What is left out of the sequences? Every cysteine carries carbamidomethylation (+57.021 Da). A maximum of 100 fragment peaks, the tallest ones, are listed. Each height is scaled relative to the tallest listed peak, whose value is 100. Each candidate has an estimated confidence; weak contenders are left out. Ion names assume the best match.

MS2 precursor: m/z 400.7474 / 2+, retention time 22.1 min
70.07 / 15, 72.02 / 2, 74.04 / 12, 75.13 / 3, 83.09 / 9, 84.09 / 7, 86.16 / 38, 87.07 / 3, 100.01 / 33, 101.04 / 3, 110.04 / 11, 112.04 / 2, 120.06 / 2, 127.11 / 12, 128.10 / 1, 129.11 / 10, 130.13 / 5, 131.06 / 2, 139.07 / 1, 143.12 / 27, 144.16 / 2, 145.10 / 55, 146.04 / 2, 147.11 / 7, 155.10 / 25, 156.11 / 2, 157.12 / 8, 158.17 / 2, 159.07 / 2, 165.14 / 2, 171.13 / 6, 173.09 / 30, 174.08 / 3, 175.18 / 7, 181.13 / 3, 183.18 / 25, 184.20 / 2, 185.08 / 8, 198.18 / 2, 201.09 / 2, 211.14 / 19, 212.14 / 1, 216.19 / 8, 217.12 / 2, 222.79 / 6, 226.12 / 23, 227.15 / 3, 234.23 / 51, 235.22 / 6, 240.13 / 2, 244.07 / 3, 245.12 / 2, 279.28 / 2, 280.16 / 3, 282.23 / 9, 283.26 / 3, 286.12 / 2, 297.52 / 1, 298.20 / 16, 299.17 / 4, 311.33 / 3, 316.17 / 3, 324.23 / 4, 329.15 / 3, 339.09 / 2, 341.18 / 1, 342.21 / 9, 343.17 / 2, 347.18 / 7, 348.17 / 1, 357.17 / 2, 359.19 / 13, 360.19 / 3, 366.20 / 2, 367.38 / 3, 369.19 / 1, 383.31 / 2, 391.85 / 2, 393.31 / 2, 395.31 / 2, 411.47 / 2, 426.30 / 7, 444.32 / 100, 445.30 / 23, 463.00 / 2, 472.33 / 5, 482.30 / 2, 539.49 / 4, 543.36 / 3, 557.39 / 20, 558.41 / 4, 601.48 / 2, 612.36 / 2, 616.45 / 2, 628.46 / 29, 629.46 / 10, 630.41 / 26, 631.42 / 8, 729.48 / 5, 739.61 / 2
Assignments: immonium P (70.07), immonium L/I (86.16), y1-H2O (129.11), a2 (145.10), y1 (147.11), b2-H2O (155.10), b2 (173.09), b3-H2O (226.12), y2 (234.23), b3 (244.07), y3 (347.18), b4 (357.17), y4 (444.32), y4 13C (445.30), y5 (557.39), y5 13C (558.41), y6 (628.46), y6 13C (629.46), y7 (729.48)
Candidate: ATALPISK, high, 99%
Formula: C36H65N9O11
Error: -0.1 ppm
Matched intensity: 52%
Bond coverage: 7 of 7
Order not shown by the fragments: none

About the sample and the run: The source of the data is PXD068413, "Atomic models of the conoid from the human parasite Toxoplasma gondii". Species sampled: Toxoplasma gondii. Peptides were produced with trypsin as the protease. Recorded on Orbitrap Eclipse. Low-resolution MS/MS; allow 0.5 m/z on fragment masses.